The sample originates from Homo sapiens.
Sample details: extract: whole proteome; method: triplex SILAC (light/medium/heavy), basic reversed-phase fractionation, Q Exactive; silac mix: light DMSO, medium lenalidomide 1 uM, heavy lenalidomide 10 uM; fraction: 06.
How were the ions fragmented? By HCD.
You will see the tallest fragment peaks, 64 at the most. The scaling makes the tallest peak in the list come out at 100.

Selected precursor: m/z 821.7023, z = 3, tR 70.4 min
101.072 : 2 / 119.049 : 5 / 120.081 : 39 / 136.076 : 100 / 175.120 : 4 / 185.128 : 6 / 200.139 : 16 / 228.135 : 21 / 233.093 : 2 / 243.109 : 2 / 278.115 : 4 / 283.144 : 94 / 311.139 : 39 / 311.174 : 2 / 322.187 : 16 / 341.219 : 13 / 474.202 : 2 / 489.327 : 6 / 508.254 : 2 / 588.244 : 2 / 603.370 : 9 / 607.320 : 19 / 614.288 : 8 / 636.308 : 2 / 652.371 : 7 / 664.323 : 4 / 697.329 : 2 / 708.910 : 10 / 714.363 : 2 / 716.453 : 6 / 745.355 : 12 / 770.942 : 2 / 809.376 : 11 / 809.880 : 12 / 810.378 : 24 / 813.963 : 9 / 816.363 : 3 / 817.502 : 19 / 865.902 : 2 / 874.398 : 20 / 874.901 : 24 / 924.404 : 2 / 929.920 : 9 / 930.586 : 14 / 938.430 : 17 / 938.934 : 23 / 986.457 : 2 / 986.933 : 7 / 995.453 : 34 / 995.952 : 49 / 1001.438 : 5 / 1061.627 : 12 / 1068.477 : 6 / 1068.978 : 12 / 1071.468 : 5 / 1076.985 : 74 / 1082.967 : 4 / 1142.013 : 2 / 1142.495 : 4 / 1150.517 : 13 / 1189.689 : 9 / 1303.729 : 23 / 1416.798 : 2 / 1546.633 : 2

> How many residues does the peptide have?
Residue count: 19.

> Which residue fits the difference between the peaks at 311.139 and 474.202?
The difference is 163.063, which corresponds to tyrosine (Y), residue mass 163.063.

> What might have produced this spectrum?
YFYNQEEYVRFDSDVGEFR
Chance of being right: 99%

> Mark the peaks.
* 136.076 = Y immonium
* 283.144 = a2
* 1076.985 = y17++
* 995.952 = y16++ 13C
* 120.081 = F immonium
* 311.139 = b2
* 995.453 = y16++
* 874.901 = y14++ 13C
* 938.934 = y15++ 13C
* 874.398 = y14++
* 607.320 = y5
* 938.430 = y15++
* 322.187 = y2
* 1150.517 = y18++
* 745.355 = y12++
* 1068.978 = y17-NH3++ 13C
* 809.880 = y13++
* 809.376 = y7
* 929.920 = y15-NH3++
* 614.288 = y10++
* 986.933 = y16-NH3++
* 1068.477 = y17-NH3++
* 1071.468 = y9
* 278.115 = internal YN
* 175.120 = y1
* 924.404 = y8
* 474.202 = b3
* 508.254 = y4
* 1142.013 = y18-NH3++
* 986.457 = y16-H2O++
* 243.109 = internal NQ
* 101.072 = Q immonium
* 588.244 = b4

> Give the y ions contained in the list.
y1, y2, y4, y5, y7, y8, y9, y10, y12, y13, y14, y15, y16, y17 and y18.